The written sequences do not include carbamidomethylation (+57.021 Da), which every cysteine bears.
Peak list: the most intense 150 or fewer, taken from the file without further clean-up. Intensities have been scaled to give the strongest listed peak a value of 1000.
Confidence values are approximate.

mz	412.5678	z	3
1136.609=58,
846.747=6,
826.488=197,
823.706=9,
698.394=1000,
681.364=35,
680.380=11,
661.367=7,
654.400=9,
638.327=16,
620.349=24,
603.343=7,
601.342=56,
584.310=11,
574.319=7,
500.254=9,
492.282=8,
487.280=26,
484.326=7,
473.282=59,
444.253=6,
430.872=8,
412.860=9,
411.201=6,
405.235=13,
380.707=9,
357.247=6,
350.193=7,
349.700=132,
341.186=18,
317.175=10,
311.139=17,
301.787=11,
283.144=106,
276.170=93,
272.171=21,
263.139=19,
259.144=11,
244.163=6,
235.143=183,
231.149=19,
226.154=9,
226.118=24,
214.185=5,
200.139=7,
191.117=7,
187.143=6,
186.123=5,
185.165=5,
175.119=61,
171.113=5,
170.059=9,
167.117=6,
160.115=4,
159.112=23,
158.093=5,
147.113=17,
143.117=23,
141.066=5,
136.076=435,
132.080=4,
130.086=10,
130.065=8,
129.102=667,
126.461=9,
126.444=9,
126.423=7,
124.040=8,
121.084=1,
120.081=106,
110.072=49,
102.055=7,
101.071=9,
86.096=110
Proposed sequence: VYFKPQGQLR
ID confidence: 0.99
Calculated monoisotopic mass: 1234.6822 Da
Intensity explained: 71%
Bonds covered: 7 of 9
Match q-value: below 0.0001
From protein: F-box domain-containing protein (SMACR_01840, A0A8S9A786)
Protein positions: 320-329
Organism: Sordaria macrospora
Order not shown by the fragments: G7-L9
What each peak is: 175.119 [y1 +R]; 473.282 [y4 +GQL]; 601.342 [y5 +Q]; 698.394 [y6 +P]; 349.700 [y6^2]; 826.488 [y7 +K]; 276.170 [y7^3]; 487.280 [y8^2 +F]; 1136.609 [y9 +Y]; 263.139 [b2 +VY]; 158.093 [y1-NH3]; 584.310 [y5-NH3]; 681.364 [y6-NH3]; 341.186 [y6-NH3^2]; 405.235 [y7-NH3^2]; 235.143 [a2]; 226.118 [internal PQ]; 226.154 [internal KP]; 283.144 [internal YF-CO]; 311.139 [internal YF]; 411.201 [internal PQGQ]; 86.096 [immonium L/I]; 101.071 [immonium Q]; 120.081 [immonium F]; 136.076 [immonium Y]; 121.084 [immonium F M+1]

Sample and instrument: Organism of origin: Sordaria macrospora. Sample details: strain: R19027 (wild type); genotype: wild type; genome: PRJNA391581; material: mycelium; time: 7 days; medium: BMM liquid medium; method: trypsin digestion, pH 8. For digestion, trypsin was used.